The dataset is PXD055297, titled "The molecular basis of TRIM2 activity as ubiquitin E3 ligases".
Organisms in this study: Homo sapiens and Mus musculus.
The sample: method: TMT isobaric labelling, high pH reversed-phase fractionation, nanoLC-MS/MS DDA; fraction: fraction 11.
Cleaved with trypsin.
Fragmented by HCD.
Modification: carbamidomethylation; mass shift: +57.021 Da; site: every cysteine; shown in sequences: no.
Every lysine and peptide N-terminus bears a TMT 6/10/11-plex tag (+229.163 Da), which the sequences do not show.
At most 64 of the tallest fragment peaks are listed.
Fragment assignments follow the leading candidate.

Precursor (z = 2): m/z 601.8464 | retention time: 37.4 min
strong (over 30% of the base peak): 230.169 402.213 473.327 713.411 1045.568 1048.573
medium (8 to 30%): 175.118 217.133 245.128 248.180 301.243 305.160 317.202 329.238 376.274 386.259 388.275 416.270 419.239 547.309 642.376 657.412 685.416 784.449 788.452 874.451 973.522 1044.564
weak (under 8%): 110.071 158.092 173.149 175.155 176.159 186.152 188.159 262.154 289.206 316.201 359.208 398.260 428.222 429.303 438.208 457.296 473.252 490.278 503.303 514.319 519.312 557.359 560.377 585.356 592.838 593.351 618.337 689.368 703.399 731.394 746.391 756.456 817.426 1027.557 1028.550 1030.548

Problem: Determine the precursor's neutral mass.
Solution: Multiplying (m/z − 1.00728) by 2 gives a neutral mass of 1201.678 Da.

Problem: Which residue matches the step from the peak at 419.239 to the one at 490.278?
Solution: Taking the difference yields 71.039, in agreement with alanine (A), residue mass 71.037.

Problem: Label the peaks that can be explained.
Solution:
  175.118 y1 +R
  419.239 y3 +PF
  490.278 y4 +A
  618.337 y6 +GA
  689.368 y7 +A
  746.391 y8 +G
  817.426 y9 +A
  874.451 y10 +G
  329.238 b1 +V
  386.259 b2 +G
  457.296 b3 +A
  514.319 b4 +G
  585.356 b5 +A
  642.376 b6 +G
  713.411 b7 +A
  784.449 b8 +A
  158.092 y1-NH3
  305.160 y2-NH3
  402.213 y3-NH3
  473.252 y4-NH3
  301.243 a1
  429.303 a3
  557.359 a5
  685.416 a7
  756.456 a8
  592.838 precursor-H2O 2+
  230.169 tag ion

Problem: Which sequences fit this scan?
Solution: VGAGAGAAPFR
Estimated probability: 0.99

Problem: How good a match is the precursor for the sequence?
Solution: Calculated m/z: 601.8458; error: +1.0 ppm.

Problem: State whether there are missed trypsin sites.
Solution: No missed cleavages.